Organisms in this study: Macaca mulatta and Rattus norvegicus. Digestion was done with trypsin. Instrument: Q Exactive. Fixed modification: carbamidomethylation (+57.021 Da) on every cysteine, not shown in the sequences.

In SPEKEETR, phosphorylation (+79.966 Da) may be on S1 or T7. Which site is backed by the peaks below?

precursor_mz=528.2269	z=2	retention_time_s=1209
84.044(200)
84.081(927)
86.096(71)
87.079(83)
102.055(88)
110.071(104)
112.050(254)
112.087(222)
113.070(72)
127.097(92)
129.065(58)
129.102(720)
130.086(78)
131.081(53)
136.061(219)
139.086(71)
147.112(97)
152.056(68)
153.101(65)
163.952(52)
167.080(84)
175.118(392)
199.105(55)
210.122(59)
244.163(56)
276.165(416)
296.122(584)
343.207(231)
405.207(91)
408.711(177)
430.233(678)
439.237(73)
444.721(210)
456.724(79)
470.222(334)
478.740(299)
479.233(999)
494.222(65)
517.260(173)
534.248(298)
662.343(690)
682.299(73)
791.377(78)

y2+ at 276.165, y4+ at 534.248 and y5+ at 662.343 can be matched with the modification on S1, but not with it on T7. Modification site S1, peptide S[+79.9663]PEKEETR.

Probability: 0.90
Explained peaks: 479.233 = parent-H3PO4++; 84.081 = imm K-NH3; 662.343 = y5+; 296.122 = b3-H3PO4+; 276.165 = y2+; 175.118 = y1+; 534.248 = y4+; 112.087 = imm R-NH3; 444.721 = y7++; 84.044 = imm E-H2O; 405.207 = y3+; 102.055 = imm E; 167.080 = b2-H3PO4+; 791.377 = y6+; 682.299 = b6-H3PO4+